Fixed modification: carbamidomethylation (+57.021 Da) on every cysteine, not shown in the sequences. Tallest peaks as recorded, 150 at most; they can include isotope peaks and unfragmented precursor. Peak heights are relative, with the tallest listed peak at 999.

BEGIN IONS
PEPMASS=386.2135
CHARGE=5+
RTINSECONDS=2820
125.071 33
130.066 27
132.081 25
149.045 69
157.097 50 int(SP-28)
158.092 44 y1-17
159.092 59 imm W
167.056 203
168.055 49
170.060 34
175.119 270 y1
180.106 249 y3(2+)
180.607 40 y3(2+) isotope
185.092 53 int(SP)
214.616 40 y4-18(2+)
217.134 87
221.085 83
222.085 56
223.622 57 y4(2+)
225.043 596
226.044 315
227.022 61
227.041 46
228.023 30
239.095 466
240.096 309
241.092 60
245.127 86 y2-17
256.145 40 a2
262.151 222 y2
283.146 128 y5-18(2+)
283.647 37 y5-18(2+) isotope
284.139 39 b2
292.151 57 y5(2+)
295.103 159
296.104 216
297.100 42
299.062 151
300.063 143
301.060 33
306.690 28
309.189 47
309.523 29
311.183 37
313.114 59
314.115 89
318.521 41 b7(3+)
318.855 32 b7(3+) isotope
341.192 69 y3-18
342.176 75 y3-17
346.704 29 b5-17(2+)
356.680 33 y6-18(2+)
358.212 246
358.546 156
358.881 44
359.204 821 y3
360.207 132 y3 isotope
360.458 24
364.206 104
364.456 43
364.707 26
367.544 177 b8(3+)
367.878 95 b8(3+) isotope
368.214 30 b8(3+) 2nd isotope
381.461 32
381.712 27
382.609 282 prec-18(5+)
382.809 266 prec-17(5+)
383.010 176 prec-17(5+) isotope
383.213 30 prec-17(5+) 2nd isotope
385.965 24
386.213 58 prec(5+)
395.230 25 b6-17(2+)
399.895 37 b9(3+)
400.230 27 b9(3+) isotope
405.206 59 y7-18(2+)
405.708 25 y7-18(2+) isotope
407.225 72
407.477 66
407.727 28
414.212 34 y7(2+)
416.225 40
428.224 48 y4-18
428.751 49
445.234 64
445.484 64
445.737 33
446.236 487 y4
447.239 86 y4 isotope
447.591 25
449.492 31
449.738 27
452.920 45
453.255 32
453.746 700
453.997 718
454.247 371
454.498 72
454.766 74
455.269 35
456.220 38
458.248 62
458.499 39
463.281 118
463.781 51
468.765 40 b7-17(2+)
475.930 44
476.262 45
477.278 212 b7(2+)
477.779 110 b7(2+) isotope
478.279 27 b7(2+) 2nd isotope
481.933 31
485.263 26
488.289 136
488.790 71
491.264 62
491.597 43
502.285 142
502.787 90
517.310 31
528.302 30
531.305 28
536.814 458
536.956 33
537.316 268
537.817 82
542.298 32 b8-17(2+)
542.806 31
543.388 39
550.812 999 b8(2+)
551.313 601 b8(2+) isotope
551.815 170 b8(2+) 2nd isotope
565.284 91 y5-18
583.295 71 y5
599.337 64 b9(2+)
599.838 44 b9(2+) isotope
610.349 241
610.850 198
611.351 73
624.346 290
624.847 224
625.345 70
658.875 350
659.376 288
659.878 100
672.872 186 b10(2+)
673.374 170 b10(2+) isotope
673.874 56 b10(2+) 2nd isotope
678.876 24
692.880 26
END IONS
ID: PWIRRPFFPFHSPSR, confident
Mods: none; Chemical formula: C94H131N27O18; Bonds covered: 9 of 14; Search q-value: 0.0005; Protein match: Alpha-crystallin B chain (CRYAB, P02511); Measured neutral mass: 1926.031 Da; Termini: one end was not made by the enzyme; Order not fixed by the main ion series: P1-W2, I3-F7

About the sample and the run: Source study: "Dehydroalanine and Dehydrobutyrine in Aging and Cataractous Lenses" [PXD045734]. Sample species: Homo sapiens. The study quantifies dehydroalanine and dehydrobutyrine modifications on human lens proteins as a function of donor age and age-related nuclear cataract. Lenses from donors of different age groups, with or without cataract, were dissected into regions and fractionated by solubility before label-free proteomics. Experimental condition: material: lens fiber cells; extract: urea-insoluble fraction; lens region: outer nucleus. Proteolysis: trypsin. MS2 spectra: HCD, acquired on Q Exactive.